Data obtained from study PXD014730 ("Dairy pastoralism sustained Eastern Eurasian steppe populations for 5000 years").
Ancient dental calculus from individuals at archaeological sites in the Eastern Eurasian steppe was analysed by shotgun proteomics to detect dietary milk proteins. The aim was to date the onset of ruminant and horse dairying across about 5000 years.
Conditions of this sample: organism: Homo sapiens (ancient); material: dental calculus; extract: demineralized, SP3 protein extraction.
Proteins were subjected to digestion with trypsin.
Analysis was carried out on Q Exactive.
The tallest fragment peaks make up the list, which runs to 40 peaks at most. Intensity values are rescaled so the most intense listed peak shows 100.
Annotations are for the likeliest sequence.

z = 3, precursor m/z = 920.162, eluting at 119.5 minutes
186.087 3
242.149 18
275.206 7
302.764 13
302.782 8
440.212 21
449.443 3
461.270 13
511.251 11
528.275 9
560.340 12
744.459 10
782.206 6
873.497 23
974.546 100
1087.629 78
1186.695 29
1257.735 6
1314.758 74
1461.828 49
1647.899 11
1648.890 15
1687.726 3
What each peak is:
  186.087 int NA
  242.149 b3+
  275.206 y2+
  440.212 b5-NH3+
  461.270 y4+
  511.251 b6-NH3+
  528.275 b6+
  560.340 y5+
  744.459 y7+
  873.497 y8+
  974.546 y9+
  1087.629 y10+
  1186.695 y11+
  1257.735 y12+
  1314.758 y13+
  1461.828 y14+
  1647.899 y16+
  1648.890 y16+ 13C
Call: AGLTNAQAEAALDAFGAVITEALVADKK
Estimated probability: 99%
Calculated monoisotopic mass: 2757.4549 Da; Cleavages seen: 14 of 27; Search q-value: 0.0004; Observed mass: 2757.464 Da; Stretches of unproven order: A1-L3, T4-A6, Q7-L12, D13-A14, A22-L23, A25-D26